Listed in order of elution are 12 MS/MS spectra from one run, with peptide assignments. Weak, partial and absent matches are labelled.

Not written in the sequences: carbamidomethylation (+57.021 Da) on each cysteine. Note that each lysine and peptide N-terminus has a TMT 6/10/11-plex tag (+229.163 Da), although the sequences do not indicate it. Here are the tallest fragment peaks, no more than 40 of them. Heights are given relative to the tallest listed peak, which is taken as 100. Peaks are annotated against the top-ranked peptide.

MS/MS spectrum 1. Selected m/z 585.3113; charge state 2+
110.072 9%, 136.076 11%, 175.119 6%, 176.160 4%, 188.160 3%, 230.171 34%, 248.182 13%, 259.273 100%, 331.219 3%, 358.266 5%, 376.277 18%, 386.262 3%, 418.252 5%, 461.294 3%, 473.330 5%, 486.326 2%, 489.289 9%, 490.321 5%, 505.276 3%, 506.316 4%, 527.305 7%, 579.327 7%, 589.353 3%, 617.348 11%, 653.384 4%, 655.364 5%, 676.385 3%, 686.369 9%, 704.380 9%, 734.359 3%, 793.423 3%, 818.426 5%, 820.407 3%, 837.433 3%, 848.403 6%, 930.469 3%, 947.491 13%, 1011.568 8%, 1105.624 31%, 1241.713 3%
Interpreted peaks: [(136.076, "imm. Y"), (175.119, "y1"), (230.171, "intact tag"), (527.305, "b3-CH4SO"), (579.327, "y4"), (655.364, "b4-CH4SO"), (793.423, "y6"), (818.426, "b5-CH4SO")]
Likeliest peptide: M[Oxidation]VDQYLR, probable, 90%

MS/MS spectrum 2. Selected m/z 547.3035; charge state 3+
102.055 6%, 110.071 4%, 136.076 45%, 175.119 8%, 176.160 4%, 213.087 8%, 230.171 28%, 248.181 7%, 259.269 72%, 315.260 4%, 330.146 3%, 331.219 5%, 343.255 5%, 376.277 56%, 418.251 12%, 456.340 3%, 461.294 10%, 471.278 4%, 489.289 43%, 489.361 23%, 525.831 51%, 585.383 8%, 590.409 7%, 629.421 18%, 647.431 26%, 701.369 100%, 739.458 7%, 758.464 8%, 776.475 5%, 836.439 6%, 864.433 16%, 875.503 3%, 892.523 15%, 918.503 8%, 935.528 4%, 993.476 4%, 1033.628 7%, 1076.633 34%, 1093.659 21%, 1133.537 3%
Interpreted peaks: [(102.055, "imm. E"), (136.076, "imm. Y"), (213.087, "PD internal"), (230.171, "intact tag"), (331.219, "b1"), (376.277, "y1"), (418.251, "b2"), (461.294, "a3"), (471.278, "b3-H2O"), (489.289, "b3"), (489.361, "y2"), (590.409, "y3"), (629.421, "y4-H2O"), (647.431, "y4"), (701.369, "b5"), (758.464, "y5-H2O"), (776.475, "y5"), (836.439, "a6"), (864.433, "b6"), (993.476, "b7"), (1133.537, "b9-H2O")]
Likeliest peptide: TSAPDYEGTIK, secure, 99%

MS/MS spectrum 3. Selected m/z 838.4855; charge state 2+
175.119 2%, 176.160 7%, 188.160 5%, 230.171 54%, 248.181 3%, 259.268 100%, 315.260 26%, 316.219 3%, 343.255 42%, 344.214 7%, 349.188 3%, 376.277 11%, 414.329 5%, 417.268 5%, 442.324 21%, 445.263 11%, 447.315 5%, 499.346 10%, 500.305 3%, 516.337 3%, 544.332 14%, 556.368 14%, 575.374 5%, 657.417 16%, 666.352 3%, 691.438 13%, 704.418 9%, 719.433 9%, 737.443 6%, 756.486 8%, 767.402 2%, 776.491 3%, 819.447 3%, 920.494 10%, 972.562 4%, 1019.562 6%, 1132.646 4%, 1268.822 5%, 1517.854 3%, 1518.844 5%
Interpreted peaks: [(230.171, "intact tag"), (316.219, "a1"), (344.214, "b1"), (376.277, "y1"), (417.268, "a2"), (445.263, "b2"), (447.315, "y2"), (516.337, "a3"), (544.332, "b3"), (575.374, "y4"), (657.417, "b4"), (704.418, "y5"), (756.486, "b5"), (819.447, "y6"), (920.494, "y7"), (972.562, "b7"), (1019.562, "y8"), (1132.646, "y9")]
Likeliest peptide: NTVLVTDEGAAK, secure, 99%

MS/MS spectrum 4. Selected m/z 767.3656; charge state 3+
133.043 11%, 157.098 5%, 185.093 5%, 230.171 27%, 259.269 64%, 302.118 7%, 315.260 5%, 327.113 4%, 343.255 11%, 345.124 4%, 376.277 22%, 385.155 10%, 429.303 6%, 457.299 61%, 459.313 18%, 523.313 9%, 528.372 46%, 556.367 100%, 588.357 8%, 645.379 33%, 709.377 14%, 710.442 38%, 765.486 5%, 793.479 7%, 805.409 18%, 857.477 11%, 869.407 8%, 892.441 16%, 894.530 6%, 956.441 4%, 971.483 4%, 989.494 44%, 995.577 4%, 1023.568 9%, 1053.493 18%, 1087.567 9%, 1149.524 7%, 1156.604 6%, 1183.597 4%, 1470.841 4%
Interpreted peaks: [(133.043, "imm. C(cam)"), (157.098, "PS-CO internal"), (185.093, "PS internal"), (230.171, "intact tag"), (302.118, "PGM[Oxidation] internal"), (315.260, "a1"), (327.113, "CPS-H2O internal"), (343.255, "b1"), (345.124, "CPS internal"), (376.277, "y1"), (429.303, "a2"), (457.299, "b2"), (459.313, "y2-CH4SO"), (523.313, "y2"), (528.372, "a3"), (556.367, "b3"), (588.357, "y3-CH4SO"), (645.379, "y4-CH4SO"), (709.377, "y4"), (710.442, "b5"), (793.479, "b6-CH4SO"), (805.409, "y5-CH4SO"), (857.477, "b6"), (869.407, "y5"), (892.441, "y6-CH4SO"), (894.530, "b7-CH4SO"), (956.441, "y6"), (989.494, "y7-CH4SO"), (1023.568, "b8-CH4SO"), (1053.493, "y7"), (1087.567, "b8"), (1149.524, "y8-CH4SO"), (1183.597, "b9-CH4SO")]
Likeliest peptide: LNVPGM[Oxidation]TECPSCGEM[Oxidation]K, secure, 99%

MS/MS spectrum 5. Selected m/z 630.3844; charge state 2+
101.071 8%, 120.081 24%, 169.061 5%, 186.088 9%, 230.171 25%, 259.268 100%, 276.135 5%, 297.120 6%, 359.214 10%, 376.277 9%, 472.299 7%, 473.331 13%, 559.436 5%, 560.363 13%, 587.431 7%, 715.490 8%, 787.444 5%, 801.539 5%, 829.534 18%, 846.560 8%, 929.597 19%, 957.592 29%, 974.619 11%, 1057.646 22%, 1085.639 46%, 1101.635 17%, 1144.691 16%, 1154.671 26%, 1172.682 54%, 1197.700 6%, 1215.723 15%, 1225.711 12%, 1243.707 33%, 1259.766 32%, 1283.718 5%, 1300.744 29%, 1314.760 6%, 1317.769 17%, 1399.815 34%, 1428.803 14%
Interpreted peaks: [(230.171, "intact tag"), (359.214, "b1"), (376.277, "y1"), (472.299, "b2"), (473.331, "y2"), (560.363, "y3"), (787.444, "b5"), (1259.766, "precursor")]
Likeliest peptide: ELLDSPK, probable, 90%

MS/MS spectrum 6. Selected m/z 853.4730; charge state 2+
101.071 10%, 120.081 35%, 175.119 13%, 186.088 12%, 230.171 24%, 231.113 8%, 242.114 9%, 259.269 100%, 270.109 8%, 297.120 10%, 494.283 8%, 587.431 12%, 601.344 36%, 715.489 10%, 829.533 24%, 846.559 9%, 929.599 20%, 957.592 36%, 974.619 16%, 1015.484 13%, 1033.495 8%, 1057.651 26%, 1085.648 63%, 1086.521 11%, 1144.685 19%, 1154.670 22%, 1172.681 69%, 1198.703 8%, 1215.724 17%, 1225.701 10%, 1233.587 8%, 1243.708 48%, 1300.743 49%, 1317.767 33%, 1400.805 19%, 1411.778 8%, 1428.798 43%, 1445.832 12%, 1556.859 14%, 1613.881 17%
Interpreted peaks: [(230.171, "intact tag"), (494.283, "b2")]
Likeliest peptide: TYVGTTDTVYK, uncertain, 60%

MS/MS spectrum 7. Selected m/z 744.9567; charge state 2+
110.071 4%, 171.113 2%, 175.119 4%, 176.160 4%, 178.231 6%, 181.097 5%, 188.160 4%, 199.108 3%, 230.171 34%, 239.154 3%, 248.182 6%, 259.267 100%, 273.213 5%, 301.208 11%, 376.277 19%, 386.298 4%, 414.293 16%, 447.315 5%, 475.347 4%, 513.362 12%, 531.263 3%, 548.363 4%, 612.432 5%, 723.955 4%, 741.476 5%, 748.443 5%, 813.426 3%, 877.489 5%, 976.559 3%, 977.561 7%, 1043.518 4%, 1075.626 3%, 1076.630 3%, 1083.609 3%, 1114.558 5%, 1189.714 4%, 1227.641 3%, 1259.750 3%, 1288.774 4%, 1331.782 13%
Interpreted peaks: [(230.171, "intact tag"), (273.213, "a1"), (301.208, "b1"), (376.277, "y1"), (386.298, "a2"), (414.293, "b2"), (447.315, "y2"), (513.362, "b3"), (548.363, "y3"), (612.432, "b4"), (741.476, "b5"), (748.443, "y5"), (877.489, "y6"), (976.559, "y7"), (1075.626, "y8"), (1076.630, "y8 M+1")]
Likeliest peptide: ALVVEAETAK, secure, 99%

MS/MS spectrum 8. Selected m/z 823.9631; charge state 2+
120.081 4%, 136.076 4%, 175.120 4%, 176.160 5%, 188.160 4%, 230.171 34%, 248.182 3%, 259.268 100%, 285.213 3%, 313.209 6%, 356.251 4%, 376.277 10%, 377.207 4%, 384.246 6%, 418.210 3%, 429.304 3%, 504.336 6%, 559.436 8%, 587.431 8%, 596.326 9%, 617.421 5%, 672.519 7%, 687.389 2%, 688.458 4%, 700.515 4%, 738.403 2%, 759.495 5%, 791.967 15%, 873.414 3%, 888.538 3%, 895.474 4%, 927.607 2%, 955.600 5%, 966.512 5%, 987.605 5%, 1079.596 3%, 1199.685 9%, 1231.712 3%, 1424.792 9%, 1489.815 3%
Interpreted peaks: [(230.171, "intact tag"), (376.277, "y1"), (377.207, "b1"), (384.246, "b2-CH4SO"), (504.336, "y2"), (596.326, "b4-CH4SO"), (617.421, "y3"), (688.458, "y4"), (759.495, "y5"), (791.967, "precursor-CH4SO²⁺"), (888.538, "y6"), (895.474, "b7-CH4SO"), (966.512, "b8-CH4SO"), (987.605, "y7"), (1079.596, "b9-CH4SO"), (1199.685, "y9")]
Likeliest peptide: M[Oxidation]APDVEAALQK, secure, 99%

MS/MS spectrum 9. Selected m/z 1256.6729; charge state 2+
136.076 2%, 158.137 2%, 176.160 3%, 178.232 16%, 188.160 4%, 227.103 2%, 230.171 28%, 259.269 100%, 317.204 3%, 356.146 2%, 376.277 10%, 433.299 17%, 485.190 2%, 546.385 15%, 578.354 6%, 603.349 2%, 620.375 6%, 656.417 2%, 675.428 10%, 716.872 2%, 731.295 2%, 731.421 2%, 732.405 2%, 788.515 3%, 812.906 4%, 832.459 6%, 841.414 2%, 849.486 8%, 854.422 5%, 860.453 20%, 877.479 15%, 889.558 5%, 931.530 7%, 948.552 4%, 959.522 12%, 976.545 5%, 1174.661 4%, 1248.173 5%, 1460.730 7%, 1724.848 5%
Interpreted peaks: [(136.076, "imm. Y"), (227.103, "PE internal"), (230.171, "intact tag"), (317.204, "b1"), (356.146, "PEE internal"), (376.277, "y1"), (433.299, "y2"), (485.190, "PEEE internal"), (546.385, "y3"), (603.349, "b3-NH3"), (620.375, "b3"), (675.428, "y4"), (788.515, "y5"), (849.486, "a5"), (860.453, "b5-NH3"), (877.479, "b5"), (889.558, "y6"), (948.552, "a6"), (959.522, "b6-NH3"), (976.545, "b6"), (1248.173, "precursor-NH3²⁺"), (1460.730, "b10"), (1724.848, "b12")]
Likeliest peptide: SFRQEVPEEEYTIELGK, secure, 99%

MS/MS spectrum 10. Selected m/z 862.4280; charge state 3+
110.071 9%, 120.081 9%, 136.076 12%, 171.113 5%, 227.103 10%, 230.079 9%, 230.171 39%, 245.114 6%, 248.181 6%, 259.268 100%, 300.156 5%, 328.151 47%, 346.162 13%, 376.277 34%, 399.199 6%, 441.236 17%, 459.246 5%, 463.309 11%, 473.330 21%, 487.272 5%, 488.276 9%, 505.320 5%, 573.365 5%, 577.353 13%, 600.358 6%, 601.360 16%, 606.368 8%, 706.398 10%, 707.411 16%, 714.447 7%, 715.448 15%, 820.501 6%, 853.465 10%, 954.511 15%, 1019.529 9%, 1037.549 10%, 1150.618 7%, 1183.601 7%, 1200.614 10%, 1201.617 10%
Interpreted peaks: [(120.081, "imm. F"), (136.076, "imm. Y"), (230.171, "intact tag"), (376.277, "y1"), (1019.529, "b7")]
Likeliest peptide: YDIPTAEYETFTSFDEAK, uncertain, 60%

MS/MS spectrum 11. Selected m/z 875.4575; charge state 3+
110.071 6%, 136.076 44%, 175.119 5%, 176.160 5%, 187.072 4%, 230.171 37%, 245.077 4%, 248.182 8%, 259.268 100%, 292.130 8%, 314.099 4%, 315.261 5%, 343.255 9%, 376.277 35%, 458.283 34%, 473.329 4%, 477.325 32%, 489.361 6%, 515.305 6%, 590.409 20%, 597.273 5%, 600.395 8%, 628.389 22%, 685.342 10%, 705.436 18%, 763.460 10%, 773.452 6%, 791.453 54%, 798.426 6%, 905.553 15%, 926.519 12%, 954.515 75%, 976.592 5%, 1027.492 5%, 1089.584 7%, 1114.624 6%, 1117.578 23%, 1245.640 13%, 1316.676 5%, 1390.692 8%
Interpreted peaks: [(136.076, "imm. Y"), (175.119, "y1"), (230.171, "intact tag"), (685.342, "b3"), (773.452, "y7"), (798.426, "b4"), (1027.492, "b6"), (1114.624, "y10")]
Likeliest peptide: EYYINDAGNQINNLALSVEVR, probable, 90%

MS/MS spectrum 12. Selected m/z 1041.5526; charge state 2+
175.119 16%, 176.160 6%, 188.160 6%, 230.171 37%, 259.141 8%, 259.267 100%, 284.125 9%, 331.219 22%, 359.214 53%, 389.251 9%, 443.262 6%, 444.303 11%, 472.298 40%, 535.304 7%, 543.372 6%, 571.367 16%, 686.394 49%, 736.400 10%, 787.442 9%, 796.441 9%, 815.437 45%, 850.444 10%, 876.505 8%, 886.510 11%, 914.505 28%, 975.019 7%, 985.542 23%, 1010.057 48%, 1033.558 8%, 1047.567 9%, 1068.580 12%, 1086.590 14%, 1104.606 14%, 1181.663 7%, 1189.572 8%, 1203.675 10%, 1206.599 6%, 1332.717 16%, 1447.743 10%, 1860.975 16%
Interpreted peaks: [(175.119, "y1"), (230.171, "intact tag"), (259.141, "y2-NH3"), (331.219, "a1"), (359.214, "b1"), (389.251, "y3"), (444.303, "a2"), (472.298, "b2"), (543.372, "a3"), (571.367, "b3"), (686.394, "b4"), (736.400, "y6"), (787.442, "a5"), (815.437, "b5"), (886.510, "a6"), (914.505, "b6"), (985.542, "b7"), (1068.580, "b8-H2O"), (1086.590, "b8"), (1104.606, "y10-CH4SO"), (1181.663, "b9-H2O"), (1203.675, "y11-CH4SO"), (1332.717, "y12-CH4SO"), (1447.743, "y13-CH4SO")]
Likeliest peptide: ELVDEVATLM[Oxidation]AFEITR, secure, 99%

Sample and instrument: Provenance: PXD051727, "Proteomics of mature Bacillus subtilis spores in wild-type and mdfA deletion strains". Sample: Bacillus subtilis PY79. Experimental condition: strain: PY79; material: mature spores; extract: high pH reversed-phase peptide fraction; fraction: 3. The peptides result from digestion with trypsin. Which instrument? Orbitrap Fusion.